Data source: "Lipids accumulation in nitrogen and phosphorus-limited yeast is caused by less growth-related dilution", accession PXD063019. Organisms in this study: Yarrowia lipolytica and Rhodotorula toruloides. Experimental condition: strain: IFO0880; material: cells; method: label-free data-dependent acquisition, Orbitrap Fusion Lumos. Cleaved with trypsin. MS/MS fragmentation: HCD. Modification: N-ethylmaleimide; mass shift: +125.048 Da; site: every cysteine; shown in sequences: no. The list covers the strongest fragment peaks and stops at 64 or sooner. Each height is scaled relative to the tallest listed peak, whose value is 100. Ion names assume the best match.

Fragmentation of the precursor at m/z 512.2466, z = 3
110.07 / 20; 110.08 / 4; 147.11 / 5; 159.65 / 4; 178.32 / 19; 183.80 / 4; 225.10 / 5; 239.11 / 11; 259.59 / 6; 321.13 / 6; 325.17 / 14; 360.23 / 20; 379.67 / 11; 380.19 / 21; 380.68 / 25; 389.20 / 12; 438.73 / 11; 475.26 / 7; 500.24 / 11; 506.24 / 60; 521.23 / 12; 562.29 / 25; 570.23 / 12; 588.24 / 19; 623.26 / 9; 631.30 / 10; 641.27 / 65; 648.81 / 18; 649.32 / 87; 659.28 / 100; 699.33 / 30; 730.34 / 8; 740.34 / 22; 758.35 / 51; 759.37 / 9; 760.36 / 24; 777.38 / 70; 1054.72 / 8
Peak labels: 147.11 (y1), 360.23 (y3), 475.26 (y4), 562.29 (y5), 649.32 (y6), 325.17 (y6^2), 777.38 (y7), 389.20 (y7^2), 438.73 (y8^2), 648.81 (y12^2), 699.33 (y13^2), 239.11 (b2), 588.24 (b5), 659.28 (b6), 758.35 (b7), 379.67 (b7^2), 759.37 (y7-H2O), 760.36 (y7-NH3), 380.19 (y7-H2O^2), 380.68 (y7-NH3^2), 570.23 (b5-H2O), 641.27 (b6-H2O), 321.13 (b6-H2O^2), 740.34 (b7-H2O), 506.24 (precursor-H2O^3), 110.07 (imm. H)
ID: HTFDSAVQSSDGRK
Conf.: 99%
Other contenders: none in contention
Error: +0.5 ppm; Share of listed intensity explained: 88%; Bonds covered: 10 of 13; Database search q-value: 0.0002; Order not shown by the fragments: F3-S5, G12-R13